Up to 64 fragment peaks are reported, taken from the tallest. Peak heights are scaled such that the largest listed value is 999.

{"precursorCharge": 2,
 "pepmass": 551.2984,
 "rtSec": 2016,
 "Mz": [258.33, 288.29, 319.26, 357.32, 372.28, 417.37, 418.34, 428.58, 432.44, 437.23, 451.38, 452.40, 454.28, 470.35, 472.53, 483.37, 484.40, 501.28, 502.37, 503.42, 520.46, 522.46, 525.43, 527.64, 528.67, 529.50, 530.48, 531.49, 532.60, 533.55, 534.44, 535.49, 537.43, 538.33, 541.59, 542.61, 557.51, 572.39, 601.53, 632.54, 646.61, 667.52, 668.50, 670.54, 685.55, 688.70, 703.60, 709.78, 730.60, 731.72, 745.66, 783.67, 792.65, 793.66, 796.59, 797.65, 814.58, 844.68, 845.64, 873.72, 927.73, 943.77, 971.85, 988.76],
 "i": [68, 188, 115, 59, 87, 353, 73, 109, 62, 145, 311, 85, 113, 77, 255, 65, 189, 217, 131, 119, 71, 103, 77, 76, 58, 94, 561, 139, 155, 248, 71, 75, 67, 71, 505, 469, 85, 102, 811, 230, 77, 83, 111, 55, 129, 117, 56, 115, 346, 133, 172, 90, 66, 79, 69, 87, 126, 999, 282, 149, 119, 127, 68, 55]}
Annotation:
  288.29 y2
  417.37 y3
  530.48 y4
  601.53 y5
  730.60 y6
  844.68 y7
  943.77 y8
  472.53 y8²⁺
  258.33 b3
  372.28 b4
  572.39 b6
  685.55 b7
  814.58 b8
  927.73 b9
  483.37 b5-H2O
  484.40 b5-NH3
  667.52 b7-H2O
  668.50 b7-NH3
  796.59 b8-H2O
  418.34 y3+i
  531.49 y4+i
  731.72 y6+i
  845.64 y7+i
Possible sequences:
- TGVNEALELR [secure, 99%]
Modified residues: none
Calculated monoisotopic mass: 1100.5826 Da
Mass error: -0.3 ppm
Intensity explained: 51%
Bond coverage: 8 of 9
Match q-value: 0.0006
Cleavage: one end was not made by the enzyme

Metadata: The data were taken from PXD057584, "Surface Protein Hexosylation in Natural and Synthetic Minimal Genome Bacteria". Organisms in this study: Mycoplasmoides genitalium G37 and Mycoplasma mycoides subsp. capri str. GM12. Stationary-phase cells grown in SP4 with maltose, PBS-washed, osmotically lysed, membranes pelleted at 36,000 x g; Rapigest, reduction/alkylation, trypsin/Lys-C digest, C18 cleanup; nanoLC C18 on Orbitrap Velos Pro, top-18 CID DDA. Sample details: strain: JCVI-Syn3A; material: membrane-enriched cell fraction; genotype: synthetic minimal genome; medium: SP4 medium with 3 mg/mL maltose; time: stationary phase; extract: trypsin/Lys-C digest, C18 cleanup. The digestion used trypsin. The instrument used was LTQ Orbitrap Velos Pro. MS2 resolution: low (0.5 m/z tolerance).